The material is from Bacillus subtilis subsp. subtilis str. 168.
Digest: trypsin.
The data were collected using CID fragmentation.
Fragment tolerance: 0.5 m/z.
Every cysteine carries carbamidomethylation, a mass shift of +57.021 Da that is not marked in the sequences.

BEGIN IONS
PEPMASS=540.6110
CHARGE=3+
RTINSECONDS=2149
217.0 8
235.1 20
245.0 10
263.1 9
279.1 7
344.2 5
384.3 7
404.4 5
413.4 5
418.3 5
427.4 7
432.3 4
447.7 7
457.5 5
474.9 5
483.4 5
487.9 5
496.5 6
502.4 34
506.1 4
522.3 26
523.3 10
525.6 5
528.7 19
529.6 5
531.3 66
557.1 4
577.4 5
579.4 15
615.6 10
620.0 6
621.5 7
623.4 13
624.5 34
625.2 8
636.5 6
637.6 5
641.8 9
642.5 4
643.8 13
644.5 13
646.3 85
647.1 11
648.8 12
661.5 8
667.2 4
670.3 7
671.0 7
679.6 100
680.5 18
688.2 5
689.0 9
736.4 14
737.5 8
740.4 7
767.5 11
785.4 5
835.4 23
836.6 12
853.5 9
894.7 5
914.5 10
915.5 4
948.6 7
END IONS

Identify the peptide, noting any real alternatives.
DFASRYLSTFERK
Match confidence: very high, 99%

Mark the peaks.
235.1 a2, 245.0 b2-H2O, 263.1 b2, 384.3 y6^2, 427.4 b7^2, 432.3 y3, 502.4 y12^3, 522.3 y8^2, 577.4 b5, 579.4 y4, 643.8 y10^2, 679.6 y11^2, 740.4 b6, 767.5 y6, 835.4 b7-H2O, 836.6 b7-H2O 13C, 853.5 b7

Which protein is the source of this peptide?
Uncharacterized protein YgxB (ygxB, P37874), residues 521 to 533.

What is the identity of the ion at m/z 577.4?
The peak at m/z 577.4 is assigned to b5, which represents the first 5 residues (DFASR), charge 1+.

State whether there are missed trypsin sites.
Yes, 2; the enzyme did not cut after R5 and R12.